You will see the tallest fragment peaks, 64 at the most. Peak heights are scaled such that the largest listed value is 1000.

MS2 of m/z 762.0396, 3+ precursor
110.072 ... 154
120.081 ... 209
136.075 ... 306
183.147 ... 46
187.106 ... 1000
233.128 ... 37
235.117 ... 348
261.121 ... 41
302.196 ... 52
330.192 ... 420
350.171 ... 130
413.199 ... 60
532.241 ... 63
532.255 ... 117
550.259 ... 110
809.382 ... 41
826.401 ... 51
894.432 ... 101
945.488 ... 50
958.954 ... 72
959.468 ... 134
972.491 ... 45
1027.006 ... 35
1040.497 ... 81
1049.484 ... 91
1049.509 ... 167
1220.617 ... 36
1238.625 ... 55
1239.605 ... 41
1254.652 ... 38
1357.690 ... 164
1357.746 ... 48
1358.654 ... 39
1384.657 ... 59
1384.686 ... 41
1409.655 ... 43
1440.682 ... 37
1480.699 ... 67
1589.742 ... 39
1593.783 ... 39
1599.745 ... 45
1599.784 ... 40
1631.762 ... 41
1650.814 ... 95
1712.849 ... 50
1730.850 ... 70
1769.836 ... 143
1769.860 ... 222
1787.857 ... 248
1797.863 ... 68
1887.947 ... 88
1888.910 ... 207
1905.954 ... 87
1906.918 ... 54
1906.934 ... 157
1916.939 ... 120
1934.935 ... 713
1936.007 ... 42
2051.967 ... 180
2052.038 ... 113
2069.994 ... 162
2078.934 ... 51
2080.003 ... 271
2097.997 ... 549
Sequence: HPISDHEATLRCWALGFYPA - weak, 45% or HPLSDHEATLRCWALGFYPA - weak, 45%
The sequence fits with Ile and with Leu.
Fragment matches under the best match:
187.11 y2+
350.17 y3+
235.12 b2+
550.26 b5+
809.38 b14++
1730.85 b15+
1787.86 b16+
894.43 b16++
1934.94 b17+
2098.00 b18+
1049.51 b18++
330.19 b3-H2O+
532.26 b5-H2O+
1239.61 b11-H2O+
1599.75 b14-H2O+
1712.85 b15-H2O+
1769.86 b16-H2O+
1916.94 b17-H2O+
958.95 b17-H2O++
959.47 b17-NH3++
2080.00 b18-H2O+
1040.50 b18-H2O++
1906.93 a17+
2069.99 a18+
233.13 internal YP-CO
261.12 internal YP
413.20 internal PISD
110.07 imm(H)
120.08 imm(F)
136.08 imm(Y)

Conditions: The sample material stems from Homo sapiens. Conditions of this sample: run type: fraction series; strain: IHW09004; material: HLA-homozygous B lymphoblastoid cells; medium: RPMI with 15% fetal bovine serum and sodium pyruvate; extract: HLA-DQ-bound peptides (SPVL3 antibody affinity eluate); fraction: RP-HPLC fraction 25. The peptides were analyzed without enzymatic digestion. The spectra were recorded on TripleTOF 5600.